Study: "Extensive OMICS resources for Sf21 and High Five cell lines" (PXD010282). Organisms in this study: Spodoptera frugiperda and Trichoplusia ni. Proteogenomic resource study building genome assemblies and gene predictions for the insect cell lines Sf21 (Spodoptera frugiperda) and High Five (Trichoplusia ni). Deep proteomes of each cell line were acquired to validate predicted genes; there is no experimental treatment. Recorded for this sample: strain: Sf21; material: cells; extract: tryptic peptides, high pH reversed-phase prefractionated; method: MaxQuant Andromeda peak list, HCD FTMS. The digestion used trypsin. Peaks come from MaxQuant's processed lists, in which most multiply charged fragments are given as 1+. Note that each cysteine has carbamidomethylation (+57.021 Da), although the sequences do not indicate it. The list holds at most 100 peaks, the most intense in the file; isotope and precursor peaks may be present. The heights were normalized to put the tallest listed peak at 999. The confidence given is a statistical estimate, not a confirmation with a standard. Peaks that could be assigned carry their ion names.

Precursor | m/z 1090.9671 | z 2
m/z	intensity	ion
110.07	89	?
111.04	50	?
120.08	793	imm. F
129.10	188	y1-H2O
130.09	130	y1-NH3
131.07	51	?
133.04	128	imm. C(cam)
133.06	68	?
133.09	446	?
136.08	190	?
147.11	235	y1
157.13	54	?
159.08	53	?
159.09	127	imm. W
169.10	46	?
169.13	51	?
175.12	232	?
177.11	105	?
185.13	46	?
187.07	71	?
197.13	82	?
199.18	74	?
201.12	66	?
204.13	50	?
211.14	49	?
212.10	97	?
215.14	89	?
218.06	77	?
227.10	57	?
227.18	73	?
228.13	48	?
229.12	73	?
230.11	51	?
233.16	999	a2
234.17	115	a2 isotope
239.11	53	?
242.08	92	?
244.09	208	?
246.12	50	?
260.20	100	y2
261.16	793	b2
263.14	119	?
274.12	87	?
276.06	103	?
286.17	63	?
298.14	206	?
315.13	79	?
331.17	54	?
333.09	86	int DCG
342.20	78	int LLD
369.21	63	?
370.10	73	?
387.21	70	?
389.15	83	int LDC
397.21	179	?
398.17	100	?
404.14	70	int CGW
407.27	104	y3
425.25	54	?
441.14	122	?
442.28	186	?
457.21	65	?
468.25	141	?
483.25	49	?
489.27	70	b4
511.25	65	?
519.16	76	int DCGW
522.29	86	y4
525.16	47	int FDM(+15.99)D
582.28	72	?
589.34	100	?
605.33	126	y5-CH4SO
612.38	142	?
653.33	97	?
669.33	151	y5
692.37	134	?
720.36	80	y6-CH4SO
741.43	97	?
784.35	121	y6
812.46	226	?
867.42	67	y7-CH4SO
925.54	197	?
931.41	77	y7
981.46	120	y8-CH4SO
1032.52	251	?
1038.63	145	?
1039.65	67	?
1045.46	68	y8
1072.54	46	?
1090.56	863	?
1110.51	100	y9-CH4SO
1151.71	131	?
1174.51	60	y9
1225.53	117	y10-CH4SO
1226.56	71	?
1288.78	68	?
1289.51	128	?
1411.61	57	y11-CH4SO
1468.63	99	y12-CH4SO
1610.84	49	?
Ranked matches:
* FLLDCGWDENFDM(+15.99)DFIK (prob. 99%)
Molecular formula: C99H137N21O31S2
Theoretical neutral mass: 2179.9231 Da
Mass error: -1.6 ppm
Share of listed intensity explained: 42%
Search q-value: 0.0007
Order not shown by the fragments: F1-L2, L3-D4, C5-D8